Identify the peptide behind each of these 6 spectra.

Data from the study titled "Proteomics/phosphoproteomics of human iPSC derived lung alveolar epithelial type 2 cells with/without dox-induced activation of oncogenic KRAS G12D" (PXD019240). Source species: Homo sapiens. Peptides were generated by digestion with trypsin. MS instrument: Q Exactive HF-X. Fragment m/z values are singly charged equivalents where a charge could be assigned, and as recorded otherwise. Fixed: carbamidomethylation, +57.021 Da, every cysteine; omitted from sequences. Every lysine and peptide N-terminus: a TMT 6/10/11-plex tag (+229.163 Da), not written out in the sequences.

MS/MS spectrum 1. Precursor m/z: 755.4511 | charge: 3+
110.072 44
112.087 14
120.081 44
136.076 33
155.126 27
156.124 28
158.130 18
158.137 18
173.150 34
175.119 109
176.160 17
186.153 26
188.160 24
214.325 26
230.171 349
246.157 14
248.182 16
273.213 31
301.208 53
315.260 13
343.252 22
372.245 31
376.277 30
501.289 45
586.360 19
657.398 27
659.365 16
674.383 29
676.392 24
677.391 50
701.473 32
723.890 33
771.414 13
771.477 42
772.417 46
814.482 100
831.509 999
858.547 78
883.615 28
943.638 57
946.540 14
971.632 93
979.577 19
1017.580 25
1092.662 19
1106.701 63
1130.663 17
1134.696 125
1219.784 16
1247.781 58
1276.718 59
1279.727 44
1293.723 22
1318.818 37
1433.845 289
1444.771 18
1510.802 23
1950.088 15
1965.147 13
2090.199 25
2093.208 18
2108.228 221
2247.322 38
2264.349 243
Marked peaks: 831.51 is y5, 230.17 is tag ion, 1433.85 is b9, 2264.35 is prec, 1134.70 is b6, 175.12 is y1, 814.48 is y5-NH3, 971.63 is b5, 858.55 is b4, 1106.70 is a6, 1247.78 is b7, 943.64 is a5, 301.21 is b1, 501.29 is b3, 1318.82 is b8, 136.08 is Imm-Y, 273.21 is a1, 372.25 is b2, 657.40 is internal PMKA, 1017.58 is y7, 1293.72 is y9, 586.36 is internal PMK, 1130.66 is y8, 1219.78 is a7, 946.54 is y6, 112.09 is Imm-R-NH3, 246.16 is y2
Top candidate: AAEKLYLADPMKAR
Confidence: firm
Formula: C94[13C]12H177N22[15N]3O26S

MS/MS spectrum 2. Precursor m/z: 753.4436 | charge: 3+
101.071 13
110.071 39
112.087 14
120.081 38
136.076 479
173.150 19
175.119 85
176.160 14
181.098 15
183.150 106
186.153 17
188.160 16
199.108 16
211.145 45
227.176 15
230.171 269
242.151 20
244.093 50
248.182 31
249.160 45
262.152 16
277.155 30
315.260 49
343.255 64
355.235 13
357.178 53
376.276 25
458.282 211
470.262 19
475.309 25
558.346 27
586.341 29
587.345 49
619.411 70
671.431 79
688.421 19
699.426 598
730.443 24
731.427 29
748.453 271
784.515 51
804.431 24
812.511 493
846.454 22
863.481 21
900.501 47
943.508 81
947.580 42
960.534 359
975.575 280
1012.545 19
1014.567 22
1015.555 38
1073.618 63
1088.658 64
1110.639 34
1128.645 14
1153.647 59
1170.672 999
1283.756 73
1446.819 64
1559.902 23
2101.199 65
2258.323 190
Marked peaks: 1170.67 is y8, 699.43 is b4, 812.51 is b5, 136.08 is Imm-Y, 960.53 is y6, 975.58 is b6, 748.45 is y4, 230.17 is tag ion, 458.28 is b2, 2258.32 is prec, 183.15 is internal IP-CO, 175.12 is y1, 943.51 is y6-NH3, 671.43 is a4, 1283.76 is y9, 619.41 is y3, 343.26 is b1, 1088.66 is b7, 1446.82 is y10, 1073.62 is y7, 1153.65 is y8-NH3, 357.18 is internal DQL, 784.52 is a5, 244.09 is internal DQ, 315.26 is a1, 211.15 is internal IP, 249.16 is internal IY-CO, 947.58 is a6, 277.16 is internal IY, 731.43 is y4-NH3, 586.34 is b3, 558.35 is a3, 730.44 is y4-H2O, 1559.90 is y11, 846.45 is y5-NH3, 863.48 is y5, 242.15 is internal QL, 470.26 is internal DQLI, 262.15 is y2, 227.18 is internal LI, 112.09 is Imm-R-NH3, 101.07 is Imm-Q, 355.24 is internal QLI
Top candidate: LDQLIYIPLPDEKSR
Confidence: firm
Formula: C98[13C]8H174N22[15N]2O29

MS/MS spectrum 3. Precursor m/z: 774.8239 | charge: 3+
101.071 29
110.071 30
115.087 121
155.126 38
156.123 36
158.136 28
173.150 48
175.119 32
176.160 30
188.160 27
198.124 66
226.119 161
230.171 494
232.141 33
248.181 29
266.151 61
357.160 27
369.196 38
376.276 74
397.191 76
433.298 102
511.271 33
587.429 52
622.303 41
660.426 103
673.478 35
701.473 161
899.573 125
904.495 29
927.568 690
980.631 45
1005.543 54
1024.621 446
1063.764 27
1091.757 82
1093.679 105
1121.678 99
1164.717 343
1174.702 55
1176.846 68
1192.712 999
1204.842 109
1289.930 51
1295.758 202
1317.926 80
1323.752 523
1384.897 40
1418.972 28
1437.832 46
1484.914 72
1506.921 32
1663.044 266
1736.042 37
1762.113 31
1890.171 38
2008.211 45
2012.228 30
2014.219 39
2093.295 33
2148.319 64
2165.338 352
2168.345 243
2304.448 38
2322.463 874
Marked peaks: 2322.46 is prec, 230.17 is tag ion, 1663.04 is b8, 701.47 is b6-NH3++, 1204.84 is b4, 660.43 is y4, 433.30 is y2, 1091.76 is b3, 1317.93 is b5, 376.28 is y1, 1176.85 is a4, 1005.54 is y7, 587.43 is b1, 1289.93 is a5, 1890.17 is b10, 1736.04 is y11, 1762.11 is b9, 101.07 is Imm-Q, 904.50 is y6, 1418.97 is b6, 1063.76 is a3
Top candidate: KFKLITEDVQGK
Confidence: firm
Formula: C96[13C]16H188N20[15N]4O27

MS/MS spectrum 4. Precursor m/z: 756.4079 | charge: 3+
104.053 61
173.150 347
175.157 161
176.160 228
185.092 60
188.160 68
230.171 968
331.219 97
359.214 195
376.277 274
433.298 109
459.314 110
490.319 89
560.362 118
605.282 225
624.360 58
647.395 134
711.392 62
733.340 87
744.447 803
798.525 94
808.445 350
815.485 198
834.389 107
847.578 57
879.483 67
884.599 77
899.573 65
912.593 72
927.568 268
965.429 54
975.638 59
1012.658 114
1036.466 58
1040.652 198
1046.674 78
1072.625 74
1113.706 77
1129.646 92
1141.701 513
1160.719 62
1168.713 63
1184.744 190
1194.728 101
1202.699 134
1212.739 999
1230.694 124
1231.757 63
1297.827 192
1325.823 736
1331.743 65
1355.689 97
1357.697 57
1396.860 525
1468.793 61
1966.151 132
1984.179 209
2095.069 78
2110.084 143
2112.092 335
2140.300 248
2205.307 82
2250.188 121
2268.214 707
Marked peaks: 230.17 is tag ion, 376.28 is y1, 605.28 is b3, 359.21 is b1, 834.39 is b5, 331.22 is a1, 490.32 is y2, 733.34 is b4, 1046.67 is y5, 1231.76 is y7, 1160.72 is y6, 104.05 is Imm-M, 975.64 is y4, 1036.47 is b7, 847.58 is y3, 965.43 is b6
Top candidate: EMDQTMAANAQKNK
Confidence: good
Formula: C86[13C]12H166N23[15N]3O30S2

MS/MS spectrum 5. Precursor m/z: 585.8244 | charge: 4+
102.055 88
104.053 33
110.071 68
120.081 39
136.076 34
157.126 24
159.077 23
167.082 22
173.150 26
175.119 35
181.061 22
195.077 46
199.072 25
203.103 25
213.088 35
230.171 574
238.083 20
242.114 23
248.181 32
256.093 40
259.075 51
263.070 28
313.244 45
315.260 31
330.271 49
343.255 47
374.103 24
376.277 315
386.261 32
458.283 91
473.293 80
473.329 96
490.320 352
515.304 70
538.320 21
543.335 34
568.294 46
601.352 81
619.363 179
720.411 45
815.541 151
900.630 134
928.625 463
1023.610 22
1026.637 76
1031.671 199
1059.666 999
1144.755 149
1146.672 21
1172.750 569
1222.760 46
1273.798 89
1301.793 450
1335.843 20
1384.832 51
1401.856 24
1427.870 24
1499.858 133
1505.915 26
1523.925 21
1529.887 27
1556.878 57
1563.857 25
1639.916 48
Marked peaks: 1059.67 is b5, 230.17 is tag ion, 1172.75 is b6, 928.63 is b4, 1301.79 is b7, 490.32 is y2, 376.28 is y1, 1031.67 is a5, 619.36 is y3, 815.54 is b3, 1144.76 is a6, 900.63 is a4, 1499.86 is b9-CH4SO, 458.28 is b2, 1273.80 is a7, 102.06 is Imm-E, 601.35 is y3-H2O, 473.29 is y2-NH3, 1556.88 is b10-CH4SO, 1384.83 is b8-CH4SO, 343.26 is b1, 720.41 is y4, 104.05 is Imm-M, 315.26 is a1, 263.07 is internal M[+15.9949]D, 1563.86 is b9, 159.08 is internal GT
Top candidate: IDKLMIEM[+15.9949]DGTENK
Confidence: firm
Formula: C92[13C]12H177N20[15N]3O32S2

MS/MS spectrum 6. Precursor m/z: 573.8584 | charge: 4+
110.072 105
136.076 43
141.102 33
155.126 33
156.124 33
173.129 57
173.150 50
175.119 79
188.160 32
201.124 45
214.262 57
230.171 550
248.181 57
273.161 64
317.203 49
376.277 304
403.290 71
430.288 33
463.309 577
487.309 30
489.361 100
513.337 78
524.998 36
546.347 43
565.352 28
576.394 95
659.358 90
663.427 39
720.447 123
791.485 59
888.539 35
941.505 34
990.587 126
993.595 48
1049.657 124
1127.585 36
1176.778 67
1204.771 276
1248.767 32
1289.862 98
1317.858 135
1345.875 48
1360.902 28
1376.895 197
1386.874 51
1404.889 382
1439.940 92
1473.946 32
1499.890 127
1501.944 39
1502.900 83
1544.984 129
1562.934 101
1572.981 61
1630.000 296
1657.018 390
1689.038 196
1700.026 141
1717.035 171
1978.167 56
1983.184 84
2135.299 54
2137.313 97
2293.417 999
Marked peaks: 463.31 is y2, 230.17 is tag ion, 1404.89 is b6, 376.28 is y1, 1630.00 is b9, 1204.77 is b4, 1376.90 is a6, 1689.04 is a10, 1717.04 is b10, 1317.86 is b5, 1544.98 is a8, 720.45 is y5, 1289.86 is a5, 576.39 is y3, 1176.78 is a4, 1572.98 is b8, 791.49 is y6, 1386.87 is b6-H2O, 1501.94 is b7, 663.43 is y4, 525.00 is b8+++, 888.54 is y7, 1473.95 is a7
Top candidate: MKKELSPAGSISK
Confidence: firm
Formula: C91[13C]16H186N20[15N]4O27S